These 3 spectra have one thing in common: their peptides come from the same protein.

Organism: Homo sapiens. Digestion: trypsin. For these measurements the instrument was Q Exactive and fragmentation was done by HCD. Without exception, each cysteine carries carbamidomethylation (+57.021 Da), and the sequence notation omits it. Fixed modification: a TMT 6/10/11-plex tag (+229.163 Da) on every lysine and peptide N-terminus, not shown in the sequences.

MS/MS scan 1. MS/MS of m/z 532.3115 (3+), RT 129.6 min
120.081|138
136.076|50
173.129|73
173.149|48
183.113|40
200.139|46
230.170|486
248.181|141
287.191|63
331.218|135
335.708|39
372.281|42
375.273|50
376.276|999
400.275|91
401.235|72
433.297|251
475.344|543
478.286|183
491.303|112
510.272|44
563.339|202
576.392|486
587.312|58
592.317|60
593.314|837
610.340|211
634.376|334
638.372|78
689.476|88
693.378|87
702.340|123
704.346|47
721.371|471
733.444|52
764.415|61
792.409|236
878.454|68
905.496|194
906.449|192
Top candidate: TFDQANLTVK (0.99)
Fragment assignments:
376.276,y1
593.314,b3
475.344,y2
576.392,y3
230.170,tag ion
721.371,b4
792.409,b5
906.449,b6
478.286,b2
120.081,imm. F
331.218,b1
689.476,y4
693.378,a4
878.454,a6
764.415,a5
704.346,b4-NH3

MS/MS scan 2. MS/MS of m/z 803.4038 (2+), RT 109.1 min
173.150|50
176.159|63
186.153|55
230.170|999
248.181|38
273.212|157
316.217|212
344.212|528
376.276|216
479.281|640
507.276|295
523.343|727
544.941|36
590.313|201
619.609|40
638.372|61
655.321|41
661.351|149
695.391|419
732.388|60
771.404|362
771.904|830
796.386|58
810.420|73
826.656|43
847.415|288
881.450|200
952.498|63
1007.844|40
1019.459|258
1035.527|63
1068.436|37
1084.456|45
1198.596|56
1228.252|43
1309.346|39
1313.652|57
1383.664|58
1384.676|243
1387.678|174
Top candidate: NYM[+15.9949]AADGDFK (0.99)
Fragment assignments:
230.170,tag ion
523.343,y2
479.281,a2
344.212,b1
695.391,y4
771.404,precursor-CH4SO^2
507.276,b2
847.415,b6-CH4SO
1019.459,b8-CH4SO
376.276,y1
316.217,a1
590.313,b3-CH4SO
881.450,y6
661.351,b4-CH4SO
810.420,y5
1035.527,y8-CH4SO
952.498,y7
638.372,y3
732.388,b5-CH4SO
796.386,b5
1198.596,y9-CH4SO

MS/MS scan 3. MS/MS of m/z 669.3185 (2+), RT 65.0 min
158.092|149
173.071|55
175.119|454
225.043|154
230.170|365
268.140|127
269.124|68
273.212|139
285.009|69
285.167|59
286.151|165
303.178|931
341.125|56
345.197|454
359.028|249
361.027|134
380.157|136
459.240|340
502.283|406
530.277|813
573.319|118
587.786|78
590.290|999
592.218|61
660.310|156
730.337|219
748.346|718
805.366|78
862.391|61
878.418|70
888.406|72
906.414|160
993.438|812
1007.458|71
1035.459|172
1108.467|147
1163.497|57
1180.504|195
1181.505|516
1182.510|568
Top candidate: DGGAW[+31.9898]GTEQR (0.90)
Fragment assignments:
590.290,y5
303.178,y2
530.277,b4
993.438,y9
748.346,b5
345.197,b1
175.119,y1
502.283,a4
230.170,tag ion
459.240,b3
730.337,b5-H2O
1035.459,b8
286.151,y2-NH3
906.414,b7
660.310,precursor-H2O^2
158.092,y1-NH3
805.366,b6
888.406,b7-H2O
1007.458,a8
878.418,a7
285.167,y2-H2O

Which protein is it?
Galectin-1 (LGALS1, P09382).

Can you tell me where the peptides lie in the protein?
DGGAWGTEQR (65-74), TFDQANLTVK (91-100), NYMAADGDFK (119-128).

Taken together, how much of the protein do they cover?
22% of the protein: 30 of 135 residues.